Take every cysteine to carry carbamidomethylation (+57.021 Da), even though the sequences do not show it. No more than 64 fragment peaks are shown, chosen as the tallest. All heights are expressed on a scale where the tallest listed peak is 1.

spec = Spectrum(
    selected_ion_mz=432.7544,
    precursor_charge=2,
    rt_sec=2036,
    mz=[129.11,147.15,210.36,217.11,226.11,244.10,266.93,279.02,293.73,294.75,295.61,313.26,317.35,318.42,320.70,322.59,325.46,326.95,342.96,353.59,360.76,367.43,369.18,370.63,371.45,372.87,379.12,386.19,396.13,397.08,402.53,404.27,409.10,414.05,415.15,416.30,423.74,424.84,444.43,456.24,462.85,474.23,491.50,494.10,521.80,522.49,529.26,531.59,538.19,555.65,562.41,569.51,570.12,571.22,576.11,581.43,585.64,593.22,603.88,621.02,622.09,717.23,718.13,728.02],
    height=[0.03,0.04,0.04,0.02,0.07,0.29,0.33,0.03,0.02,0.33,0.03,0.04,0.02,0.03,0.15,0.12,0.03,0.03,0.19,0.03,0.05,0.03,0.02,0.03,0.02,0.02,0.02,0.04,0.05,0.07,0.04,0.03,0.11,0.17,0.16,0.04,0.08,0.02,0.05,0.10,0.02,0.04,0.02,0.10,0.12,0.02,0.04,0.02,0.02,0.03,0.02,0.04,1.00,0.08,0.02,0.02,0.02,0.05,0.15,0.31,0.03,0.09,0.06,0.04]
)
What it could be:
  FFNIVPK, 0.99
Formula: C44H65N9O9
Share of listed intensity explained: 59%
Bond coverage: 5 of 6
Protein match: L-rhamnulose 1-phosphate aldolase (C8U37_110109, A0A2T5IK56)
Residues: 256-262
Residues whose order the peaks leave open: P6-K7
Labelled peaks:
y2+	244.10
a2+	266.93
b2+	294.75
y3+	342.96
b3+	409.10
p-H2O++	423.74
y4+	456.24
a4+	494.10
b4+	521.80
y5+	570.12
y5+ isotope	571.22
b5+	621.02
b5+ isotope	622.09
y6+	717.23

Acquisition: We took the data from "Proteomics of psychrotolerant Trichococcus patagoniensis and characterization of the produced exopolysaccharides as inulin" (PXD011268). Sample organism: Trichococcus patagoniensis. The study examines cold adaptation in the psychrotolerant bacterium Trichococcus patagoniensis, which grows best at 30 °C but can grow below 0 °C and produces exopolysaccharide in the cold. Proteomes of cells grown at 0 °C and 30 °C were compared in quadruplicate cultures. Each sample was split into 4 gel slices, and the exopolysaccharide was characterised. Conditions of this sample: strain: DSM 18806T; material: cells; treatment: growth at 0 °C; extract: French press lysate, in-gel tryptic digest; fraction: gel slice c. Proteins were digested with trypsin. Mass spectrometer LTQ Orbitrap, fragmentation CID. Fragment masses are of low resolution, good to about 0.5 m/z.